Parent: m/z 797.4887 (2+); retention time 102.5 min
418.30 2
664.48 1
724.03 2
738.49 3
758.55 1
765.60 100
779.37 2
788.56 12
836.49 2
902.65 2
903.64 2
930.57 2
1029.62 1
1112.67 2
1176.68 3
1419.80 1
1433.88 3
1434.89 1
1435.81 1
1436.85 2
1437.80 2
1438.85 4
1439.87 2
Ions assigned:
- b4, 765.60
- precursor-H2O²⁺, 788.56
- y10, 1176.68
- b1, 418.30
- y8, 930.57
- b5, 836.49
Interpretation: [TMTpro]-LM[Oxidation]VTAPFLLLR
Match confidence: 99%
Modifications: a TMTpro tag on the N-terminus and oxidation on M2; Molecular formula: C69[13C]7H129N15[15N]2O17S; Share of listed intensity explained: 80%; Bond coverage: 4 of 10; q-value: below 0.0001; Protein match: D-beta-hydroxybutyrate dehydrogenase (KY5_6970, A0A291QK91); Position in protein: 128-138; Neutral mass: 1592.963 Da; Order not shown by the fragments: M2-V3, P6-R11

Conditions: This one is from Streptomyces formicae. Sample conditions: material: whole-cell biomass; medium: SFM agar; time: 5 days growth. Proteins were subjected to digestion with trypsin. The fragmentation method was CID, and the measurements were made on Orbitrap Eclipse. Fragment masses are of low resolution, good to about 0.5 m/z.